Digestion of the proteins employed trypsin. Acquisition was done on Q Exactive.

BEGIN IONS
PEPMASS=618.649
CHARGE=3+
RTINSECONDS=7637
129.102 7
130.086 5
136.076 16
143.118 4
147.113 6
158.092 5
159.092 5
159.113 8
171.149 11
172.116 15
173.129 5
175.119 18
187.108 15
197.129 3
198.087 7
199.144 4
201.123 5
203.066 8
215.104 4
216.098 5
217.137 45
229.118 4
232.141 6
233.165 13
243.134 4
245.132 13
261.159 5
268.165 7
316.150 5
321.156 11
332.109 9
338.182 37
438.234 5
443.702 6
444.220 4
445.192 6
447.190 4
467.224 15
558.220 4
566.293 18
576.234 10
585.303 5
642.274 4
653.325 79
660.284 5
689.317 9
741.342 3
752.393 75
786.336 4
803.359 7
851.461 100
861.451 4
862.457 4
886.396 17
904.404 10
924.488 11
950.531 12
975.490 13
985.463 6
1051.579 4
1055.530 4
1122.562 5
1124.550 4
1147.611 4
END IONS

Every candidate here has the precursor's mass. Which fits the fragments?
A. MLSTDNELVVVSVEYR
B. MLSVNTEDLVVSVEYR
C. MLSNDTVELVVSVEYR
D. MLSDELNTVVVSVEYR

Answer: D
Matched b and y fragment ions: 10 for A, 8 for B, 8 for C and 15 for D.

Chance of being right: 0.99
Peak annotations:
y7: 851.461
y5: 653.325
y6: 752.393
a2: 217.137
y2: 338.182
y4: 566.293
y1: 175.119
b8-H2O: 886.396
immonium Y: 136.076
int VS: 187.108
y3: 467.224
b2: 245.132
y8: 950.531
int VV-CO: 171.149
y2-NH3: 321.156
b5: 576.234
b8: 904.404
int SDE: 332.109
b6: 689.317
int VS-CO: 159.113
int SD: 203.066
int NT-H2O: 198.087
b7: 803.359
int LSDE: 445.192
b9-H2O: 985.463
int LS-CO: 173.129
int NT: 216.098
y1-NH3: 158.092
int LSD: 316.150
int LS: 201.123
int VV: 199.144
b7-NH3: 786.336
b4: 447.190
int VE: 229.118
int EL: 243.134
b5-H2O: 558.220
y10-H2O: 1147.611
y9: 1051.579